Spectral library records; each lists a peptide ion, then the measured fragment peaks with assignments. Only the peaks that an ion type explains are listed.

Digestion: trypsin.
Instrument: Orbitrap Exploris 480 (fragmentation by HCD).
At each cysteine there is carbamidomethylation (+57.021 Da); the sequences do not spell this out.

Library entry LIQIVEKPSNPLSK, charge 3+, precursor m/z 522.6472
picco 129.10: 65 "y1-H2O+"
picco 130.09: 17 "y1-NH3+"
picco 147.11: 21 "y1+"
picco 174.09: 14 "internal SN-CO"
picco 199.18: 100 "a2+"
picco 202.08: 17 "internal SN"
picco 214.15: 29 "internal IQ-CO"
picco 227.18: 19 "b2+"
picco 234.14: 21 "y2+"
picco 242.15: 29 "internal IQ"
picco 355.24: 12 "b3+"
picco 435.76: 8 "y8++"
picco 444.28: 19 "y4+"
picco 549.81: 15 "y10++"
picco 606.35: 10 "y11++"
picco 661.37: 16 "y12-H2O++"
picco 661.87: 29 "y12-NH3++"
picco 670.39: 9 "y12++"
picco 742.41: 68 "y7+"
picco 870.51: 12 "y8+"
picco 999.55: 16 "y9+"
picco 1098.61: 18 "y10+"
Probability correct: 0.99